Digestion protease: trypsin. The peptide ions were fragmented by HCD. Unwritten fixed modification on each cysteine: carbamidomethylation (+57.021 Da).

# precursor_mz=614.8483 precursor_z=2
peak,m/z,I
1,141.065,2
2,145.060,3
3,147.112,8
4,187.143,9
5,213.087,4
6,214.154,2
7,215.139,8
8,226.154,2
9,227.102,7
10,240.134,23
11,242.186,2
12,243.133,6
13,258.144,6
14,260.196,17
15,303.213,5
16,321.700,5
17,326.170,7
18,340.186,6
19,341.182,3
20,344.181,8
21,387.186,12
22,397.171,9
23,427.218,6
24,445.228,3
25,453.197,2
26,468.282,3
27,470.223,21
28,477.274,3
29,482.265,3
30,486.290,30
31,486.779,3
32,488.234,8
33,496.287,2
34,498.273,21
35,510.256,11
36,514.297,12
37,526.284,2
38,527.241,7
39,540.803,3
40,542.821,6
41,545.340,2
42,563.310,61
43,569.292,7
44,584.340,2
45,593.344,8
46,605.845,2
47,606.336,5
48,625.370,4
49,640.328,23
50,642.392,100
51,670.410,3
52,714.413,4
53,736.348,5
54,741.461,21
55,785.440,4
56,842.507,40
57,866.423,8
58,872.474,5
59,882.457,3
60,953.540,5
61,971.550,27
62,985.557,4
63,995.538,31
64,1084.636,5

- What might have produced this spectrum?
  1. [Carbamyl]-TLETVPLERK (prob. 0.99)

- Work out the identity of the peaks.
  {"y1": 147.112, "y2": 303.213, "y4": 545.340, "y5": 642.392, "y5^2+": 321.700, "y6": 741.461, "y7": 842.507, "y8": 971.550, "y9": 1084.636, "y9^2+": 542.821, "b1": 145.060, "b2": 258.144, "b3": 387.186, "b4": 488.234, "y5-17": 625.370, "y8-18": 953.540, "y8-18^2+": 477.274, "b2-18": 240.134, "b4-18": 470.223, "b5-18": 569.292, "precursor-18^2+": 605.845, "precursor-17^2+": 606.336, "internal LE-28": 215.139, "internal LE": 243.133, "internal LET-18": 326.170, "internal PLE": 340.186, "internal LET": 344.181, "internal ETVP": 427.218, "internal PLER": 496.287}